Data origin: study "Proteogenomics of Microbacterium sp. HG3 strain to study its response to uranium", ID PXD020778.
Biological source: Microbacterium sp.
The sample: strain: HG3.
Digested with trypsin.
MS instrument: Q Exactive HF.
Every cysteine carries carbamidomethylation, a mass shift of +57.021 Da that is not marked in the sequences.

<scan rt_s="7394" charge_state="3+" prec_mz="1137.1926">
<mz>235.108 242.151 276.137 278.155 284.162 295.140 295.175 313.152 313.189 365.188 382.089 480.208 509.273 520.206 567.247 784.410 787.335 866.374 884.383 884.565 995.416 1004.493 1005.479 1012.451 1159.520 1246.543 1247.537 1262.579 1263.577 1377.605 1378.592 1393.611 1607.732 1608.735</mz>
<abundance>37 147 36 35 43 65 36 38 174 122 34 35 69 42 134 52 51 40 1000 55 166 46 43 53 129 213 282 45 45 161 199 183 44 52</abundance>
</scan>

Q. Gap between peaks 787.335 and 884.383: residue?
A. Observed difference: 97.048. Matching residue: proline (P). Residue mass: 97.053.

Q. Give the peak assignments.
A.
278.155	y2
365.188	y3
480.208	y4
567.247	y5
787.335	y7
884.383	y8
1012.451	y9
1159.520	y10
1246.543	y11
1393.611	y12
1607.732	y14
242.151	b2
313.189	b3
784.410	b7
1004.493	b9
1262.579	b11
1377.605	b12
866.374	y8-H2O
995.416	y9-NH3
295.175	b3-H2O
235.108	int FS
276.137	int FQ
313.152	int PAGS
520.206	int PGYSD
1247.537	y11 isotope
1263.577	b11 isotope
1608.735	y14 isotope

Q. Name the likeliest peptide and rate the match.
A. QIAWN[Deamidated]GLGYEEDPAGSLTLFSFQPGYSDSMK (fairly confident)

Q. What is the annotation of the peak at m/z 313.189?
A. You are looking at b3 at m/z 313.189, which corresponds to the first 3 residues (QIA), charge 1+.

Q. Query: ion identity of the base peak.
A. The m/z 884.383 peak is y8, meaning the last 8 residues (PGYSDSMK), charge 1+.

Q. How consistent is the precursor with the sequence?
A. m/z calculated: 1137.1905. Resulting error: +1.9 ppm.

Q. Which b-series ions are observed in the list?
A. b2, b3, b7, b9, b11 and b12.